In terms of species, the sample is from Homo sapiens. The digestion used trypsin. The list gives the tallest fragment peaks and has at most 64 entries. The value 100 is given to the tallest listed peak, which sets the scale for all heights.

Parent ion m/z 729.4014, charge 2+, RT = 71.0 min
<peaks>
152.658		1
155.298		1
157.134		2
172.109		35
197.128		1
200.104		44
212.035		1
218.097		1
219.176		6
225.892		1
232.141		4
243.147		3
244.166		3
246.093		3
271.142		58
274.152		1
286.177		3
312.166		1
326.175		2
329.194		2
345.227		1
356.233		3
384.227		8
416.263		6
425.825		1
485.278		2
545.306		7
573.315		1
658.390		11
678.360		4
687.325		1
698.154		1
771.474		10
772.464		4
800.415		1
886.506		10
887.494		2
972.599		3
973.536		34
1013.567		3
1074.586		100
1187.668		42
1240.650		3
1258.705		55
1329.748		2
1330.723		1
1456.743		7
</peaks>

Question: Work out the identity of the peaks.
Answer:
a2	172.109
b2	200.104
y2	232.141
a3	243.147
b3	271.142
int AIT	286.177
y3	345.227
a4	356.233
b4	384.227
y4	416.263
b5	485.278
y5	545.306
y6	658.390
b7	687.325
y7	771.474
b8	800.415
y8	886.506
y9	973.536
y10	1074.586
y11	1187.668
y12	1258.705
y13	1329.748

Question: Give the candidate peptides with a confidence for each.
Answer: [+57.0215]-AAAITSDILEALGR [85%] or something else [15%]

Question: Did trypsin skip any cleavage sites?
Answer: The peptide contains none.

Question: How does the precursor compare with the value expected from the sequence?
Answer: A theoretical m/z of 729.4016 puts the error at -0.2 ppm.